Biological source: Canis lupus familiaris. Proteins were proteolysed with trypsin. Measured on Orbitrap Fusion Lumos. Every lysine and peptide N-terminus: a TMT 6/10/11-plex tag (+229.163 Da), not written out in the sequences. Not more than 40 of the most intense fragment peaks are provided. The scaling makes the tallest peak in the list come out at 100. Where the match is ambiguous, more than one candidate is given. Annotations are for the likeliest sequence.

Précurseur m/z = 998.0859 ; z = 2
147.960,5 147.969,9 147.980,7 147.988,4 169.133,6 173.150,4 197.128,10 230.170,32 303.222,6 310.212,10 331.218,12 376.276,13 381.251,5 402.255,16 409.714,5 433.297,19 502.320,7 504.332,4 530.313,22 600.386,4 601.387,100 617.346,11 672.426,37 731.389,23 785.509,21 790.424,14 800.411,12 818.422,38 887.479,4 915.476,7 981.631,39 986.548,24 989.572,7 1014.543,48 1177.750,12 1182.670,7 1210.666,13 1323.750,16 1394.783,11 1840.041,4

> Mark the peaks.
y(1)	376.276
y(2)	433.297
y(3)	504.332
y(4)	601.387
y(5)	672.426
y(6)	785.509
y(8)	981.631
y(10)	1177.750
b(1)	331.218
b(2)	402.255
b(3)	530.313
b(4)	617.346
b(5)	731.389
b(6)	818.422
b(7)	915.476
b(8)	1014.543
b(10)	1210.666
b(11)	1323.750
b(12)	1394.783
b(6)-H2O	800.411
a(1)	303.222
a(3)	502.320
a(6)	790.424
a(7)	887.479
a(8)	986.548
a(10)	1182.670
prec-NH3++	989.572
PV-CO internal	169.133
PV internal	197.128
PVL internal	310.212
PVLA internal	381.251
intact tag	230.170

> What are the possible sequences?
TAQSNSPVPVLAPAGK
P(correct): 99%

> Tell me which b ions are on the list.
b1, b2, b3, b4, b5, b6, b7, b8, b10, b11 and b12.

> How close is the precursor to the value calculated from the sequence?
The theoretical value, m/z 998.0856, yields a relative error of +0.3 ppm.

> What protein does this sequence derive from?
VAMP associated protein B and C (VAPB, A0A8P0TTU3), residues 217 to 232.

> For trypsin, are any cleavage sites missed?
The peptide contains none.